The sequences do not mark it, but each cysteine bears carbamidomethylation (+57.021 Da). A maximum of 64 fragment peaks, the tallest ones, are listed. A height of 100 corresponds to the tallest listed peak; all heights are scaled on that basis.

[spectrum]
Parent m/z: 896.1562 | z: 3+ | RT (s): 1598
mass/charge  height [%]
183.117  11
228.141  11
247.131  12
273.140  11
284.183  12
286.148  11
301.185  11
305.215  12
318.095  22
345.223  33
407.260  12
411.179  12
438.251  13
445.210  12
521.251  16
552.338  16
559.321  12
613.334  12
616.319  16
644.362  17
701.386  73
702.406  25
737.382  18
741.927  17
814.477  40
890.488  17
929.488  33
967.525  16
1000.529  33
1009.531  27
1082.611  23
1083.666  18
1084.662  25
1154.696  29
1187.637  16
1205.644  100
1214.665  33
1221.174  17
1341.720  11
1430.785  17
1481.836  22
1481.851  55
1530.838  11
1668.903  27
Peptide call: NIPCPVNTLPVPGLTIADLGELGVAR
Probability: 90%
Modified residues: only the fixed ones | Monoisotopic mass: 2685.4524 Da | Precursor mass error: -2.1 ppm | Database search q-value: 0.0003 | Precursor neutral mass: 2685.447 Da
Identified fragments: 228.141 = b2+ | 345.223 = y3+ | 407.260 = int LPVP | 644.362 = y6+ | 701.386 = y7+ | 814.477 = y8+ | 890.488 = prec-NH3+++ | 929.488 = y9+ | 1000.529 = y10+ | 1009.531 = b9+ | 1187.637 = b11-H2O+ | 1205.644 = b11+ | 1214.665 = y12+ | 1221.174 = y24-H2O++ | 1341.720 = b13-H2O+ | 1481.836 = y15+ | 1668.903 = b16-H2O+

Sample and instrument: Sauton medium cultures; culture filtrate and cell lysate separated by SDS-PAGE; 40 and 60 kDa bands excised, reduced, alkylated, in-gel trypsin digestion; nanoLC on TripleTOF 5600+ in data-dependent mode. Digest: trypsin. Data were collected on TripleTOF 5600.